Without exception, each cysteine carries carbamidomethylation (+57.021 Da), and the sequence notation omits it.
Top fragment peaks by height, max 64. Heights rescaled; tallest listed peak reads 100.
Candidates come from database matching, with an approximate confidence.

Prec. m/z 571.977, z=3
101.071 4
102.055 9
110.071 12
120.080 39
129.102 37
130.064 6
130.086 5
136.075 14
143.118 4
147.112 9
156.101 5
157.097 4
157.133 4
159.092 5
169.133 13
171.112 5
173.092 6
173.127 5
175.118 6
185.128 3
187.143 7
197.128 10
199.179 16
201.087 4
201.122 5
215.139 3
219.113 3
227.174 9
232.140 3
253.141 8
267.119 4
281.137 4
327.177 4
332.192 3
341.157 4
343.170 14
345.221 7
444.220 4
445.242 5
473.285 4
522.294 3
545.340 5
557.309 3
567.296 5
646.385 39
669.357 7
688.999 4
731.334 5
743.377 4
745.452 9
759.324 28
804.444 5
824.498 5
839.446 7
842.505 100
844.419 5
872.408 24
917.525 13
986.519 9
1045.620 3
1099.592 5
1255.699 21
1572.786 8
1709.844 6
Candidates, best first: {"AEDKEWIPVTK[Lactyl]LGR": "fair"}
Observed mass: 1712.909 Da
Fragment matches:
| m/z | ion |
|---|---|
| 102.055 | imm E |
| 159.092 | imm W |
| 173.092 | a2 |
| 175.118 | y1 |
| 201.087 | b2 |
| 232.140 | y2 |
| 345.221 | y3 |
| 444.220 | internal KEW |
| 545.340 | y4 |
| 557.309 | internal KEWI |
| 646.385 | y5 |
| 731.334 | a6 |
| 745.452 | y6 |
| 759.324 | b6 |
| 824.498 | y7-H2O |
| 842.505 | y7 |
| 844.419 | a7 |
| 872.408 | b7 |

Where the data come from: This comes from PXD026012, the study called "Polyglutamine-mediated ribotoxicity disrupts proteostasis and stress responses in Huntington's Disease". The study covers Homo sapiens and Mus musculus. Experimental condition: method: HCD, Orbitrap MS/MS peak list (MaxQuant). The sample was digested using trypsin. Multiply charged fragments may be listed at their singly charged m/z, since the data were charge-deconvoluted.